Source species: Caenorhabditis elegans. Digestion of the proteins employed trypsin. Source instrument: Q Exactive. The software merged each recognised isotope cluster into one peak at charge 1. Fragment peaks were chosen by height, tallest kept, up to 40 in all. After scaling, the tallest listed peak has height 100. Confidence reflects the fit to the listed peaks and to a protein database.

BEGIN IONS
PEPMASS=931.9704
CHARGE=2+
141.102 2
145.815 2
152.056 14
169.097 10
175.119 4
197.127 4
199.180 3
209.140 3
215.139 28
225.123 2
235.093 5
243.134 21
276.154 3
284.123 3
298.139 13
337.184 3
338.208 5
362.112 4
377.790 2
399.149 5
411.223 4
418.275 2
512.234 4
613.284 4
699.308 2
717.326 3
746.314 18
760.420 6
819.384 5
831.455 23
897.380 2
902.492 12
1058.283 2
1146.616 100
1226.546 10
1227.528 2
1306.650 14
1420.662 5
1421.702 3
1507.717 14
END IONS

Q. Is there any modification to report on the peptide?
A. Yes. Mods: carbamidomethylation on C6.

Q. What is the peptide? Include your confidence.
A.
- EILSNC(+57.02)PFAATEELLR 0.99

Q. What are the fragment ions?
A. {"1146.616": "y10", "215.139": "a2", "831.455": "y7", "243.134": "b2", "1306.650": "y11", "1507.717": "y13", "902.492": "y8", "760.420": "y6", "338.208": "b3-H2O", "175.119": "y1", "362.112": "int. SNC(+57.02)", "717.326": "b6", "699.308": "b6-H2O", "225.123": "b2-H2O"}

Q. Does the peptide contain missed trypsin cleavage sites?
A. There are none.

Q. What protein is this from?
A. Protein SDA1 homolog (pro-3, Q9NEU2), residues 446 to 461.